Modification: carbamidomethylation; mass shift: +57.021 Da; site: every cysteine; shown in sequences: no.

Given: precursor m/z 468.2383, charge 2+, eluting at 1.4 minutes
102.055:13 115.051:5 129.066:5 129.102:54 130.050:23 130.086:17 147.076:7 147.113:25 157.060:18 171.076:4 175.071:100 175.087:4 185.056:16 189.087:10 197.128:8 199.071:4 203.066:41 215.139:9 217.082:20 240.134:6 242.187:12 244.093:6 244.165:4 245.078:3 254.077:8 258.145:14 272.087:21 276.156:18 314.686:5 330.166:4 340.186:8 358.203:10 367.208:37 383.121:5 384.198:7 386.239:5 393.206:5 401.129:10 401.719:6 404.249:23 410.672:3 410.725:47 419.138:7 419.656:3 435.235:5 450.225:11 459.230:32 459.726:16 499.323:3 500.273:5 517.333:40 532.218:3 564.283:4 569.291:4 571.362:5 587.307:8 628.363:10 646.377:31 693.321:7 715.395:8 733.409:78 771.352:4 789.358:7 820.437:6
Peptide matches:
- DSSELKEK 99%
Calculated monoisotopic mass: 934.4607 Da
Precursor error: +1.4 ppm
Bonds covered: 7 of 7
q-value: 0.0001
Observed mass: 934.462 Da
Assigned peaks:
102.055 13 immonium E
115.051 5 ?
129.066 5 ?
129.102 54 y1-H2O+
130.050 23 ?
130.086 17 y1-NH3+
147.076 7 ?
147.113 25 y1+
157.060 18 ?
171.076 4 ?
175.071 100 a2+
175.087 4 ?
185.056 16 b2-H2O+
189.087 10 int SE-CO
197.128 8 ?
199.071 4 int SE-H2O
203.066 41 b2+
215.139 9 ?
217.082 20 int SE
240.134 6 ?
242.187 12 int LK
244.093 6 ?
244.165 4 ?
245.078 3 ?
254.077 8 ?
258.145 14 y2-H2O+
272.087 21 b3-H2O+
276.156 18 y2+
314.686 5 y5-H2O++
330.166 4 int SEL
340.186 8 ?
358.203 10 y6-H2O++
367.208 37 y6++
383.121 5 ?
384.198 7 ?
386.239 5 y3-H2O+
393.206 5 ?
401.129 10 b4-H2O+
401.719 6 y7-H2O++
404.249 23 y3+
410.672 3 ?
410.725 47 y7++
419.138 7 b4+
419.656 3 ?
435.235 5 ?
450.225 11 ?
459.230 32 precursor-H2O++
459.726 16 precursor-NH3++
499.323 3 y4-H2O+
500.273 5 int ELKE
517.333 40 y4+
532.218 3 b5+
564.283 4 ?
569.291 4 ?
571.362 5 ?
587.307 8 ?
628.363 10 y5-H2O+
646.377 31 y5+
693.321 7 ?
715.395 8 y6-H2O+
733.409 78 y6+
771.352 4 b7-H2O+
789.358 7 b7+
820.437 6 y7+

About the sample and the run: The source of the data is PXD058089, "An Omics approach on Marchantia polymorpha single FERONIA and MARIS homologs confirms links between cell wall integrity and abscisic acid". Taxon: Marchantia polymorpha. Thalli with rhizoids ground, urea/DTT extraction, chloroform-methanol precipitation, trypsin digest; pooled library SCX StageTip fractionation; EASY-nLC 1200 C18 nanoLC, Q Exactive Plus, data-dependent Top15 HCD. Sample details: run type: fraction series; material: thallus with rhizoids; pooled conditions: Tak-1, Tak-2, Mpfer-1, Mpmri-1; extract: strong cation exchange fractionation; fraction: SCX fraction 5. Protein digestion was performed with trypsin. Precursors were fragmented using HCD; instrument: Q Exactive Plus.